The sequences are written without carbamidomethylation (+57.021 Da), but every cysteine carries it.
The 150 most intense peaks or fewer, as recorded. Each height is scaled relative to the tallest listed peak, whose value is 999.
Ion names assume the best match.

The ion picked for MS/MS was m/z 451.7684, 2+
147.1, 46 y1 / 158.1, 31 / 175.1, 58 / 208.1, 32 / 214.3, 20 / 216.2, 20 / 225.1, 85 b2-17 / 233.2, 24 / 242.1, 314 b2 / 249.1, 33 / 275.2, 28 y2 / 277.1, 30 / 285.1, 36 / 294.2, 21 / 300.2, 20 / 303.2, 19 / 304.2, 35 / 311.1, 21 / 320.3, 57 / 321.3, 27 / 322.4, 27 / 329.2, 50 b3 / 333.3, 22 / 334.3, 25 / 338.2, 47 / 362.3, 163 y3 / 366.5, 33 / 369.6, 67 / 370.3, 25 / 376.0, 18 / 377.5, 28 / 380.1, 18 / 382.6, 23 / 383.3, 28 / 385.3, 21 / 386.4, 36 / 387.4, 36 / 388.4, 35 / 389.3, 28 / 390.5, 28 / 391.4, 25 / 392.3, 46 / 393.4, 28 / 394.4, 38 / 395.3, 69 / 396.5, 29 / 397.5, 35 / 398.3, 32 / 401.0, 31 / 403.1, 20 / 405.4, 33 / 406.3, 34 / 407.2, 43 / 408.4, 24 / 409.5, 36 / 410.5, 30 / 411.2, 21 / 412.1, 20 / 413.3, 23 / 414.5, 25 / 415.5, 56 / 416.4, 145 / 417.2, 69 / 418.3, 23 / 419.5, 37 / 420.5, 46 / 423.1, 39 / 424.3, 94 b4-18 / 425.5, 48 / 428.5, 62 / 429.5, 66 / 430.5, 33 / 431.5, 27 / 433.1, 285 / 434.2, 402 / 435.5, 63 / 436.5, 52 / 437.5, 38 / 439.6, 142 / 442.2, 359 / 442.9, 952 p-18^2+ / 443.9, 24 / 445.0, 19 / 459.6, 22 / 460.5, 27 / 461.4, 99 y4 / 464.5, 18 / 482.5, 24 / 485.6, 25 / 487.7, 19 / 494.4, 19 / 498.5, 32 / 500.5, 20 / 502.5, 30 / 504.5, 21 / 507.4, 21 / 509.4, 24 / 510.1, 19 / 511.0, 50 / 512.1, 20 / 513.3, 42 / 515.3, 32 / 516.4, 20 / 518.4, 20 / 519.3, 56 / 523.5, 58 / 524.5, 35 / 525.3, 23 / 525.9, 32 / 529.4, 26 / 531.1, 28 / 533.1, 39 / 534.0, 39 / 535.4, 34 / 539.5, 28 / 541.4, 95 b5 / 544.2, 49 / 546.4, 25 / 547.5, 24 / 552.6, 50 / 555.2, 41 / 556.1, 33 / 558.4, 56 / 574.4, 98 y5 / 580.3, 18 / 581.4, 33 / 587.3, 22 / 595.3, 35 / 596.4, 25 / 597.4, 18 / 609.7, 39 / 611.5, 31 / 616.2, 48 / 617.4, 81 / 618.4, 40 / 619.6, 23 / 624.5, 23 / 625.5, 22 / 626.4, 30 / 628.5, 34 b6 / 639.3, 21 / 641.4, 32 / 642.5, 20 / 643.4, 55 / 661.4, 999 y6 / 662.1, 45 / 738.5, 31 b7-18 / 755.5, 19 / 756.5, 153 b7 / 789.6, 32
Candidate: IQSLVSKQ
Confidence: almost certain, 99%
PTMs: none
Precursor error: -1.1 ppm
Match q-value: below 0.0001
Measured neutral mass: 901.522 Da

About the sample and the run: Sample from Staphylococcus aureus subsp. aureus str. Newman. Protein digestion was performed with trypsin. Fragmentation type: CID. Expect fragment mass errors of up to 0.5 m/z.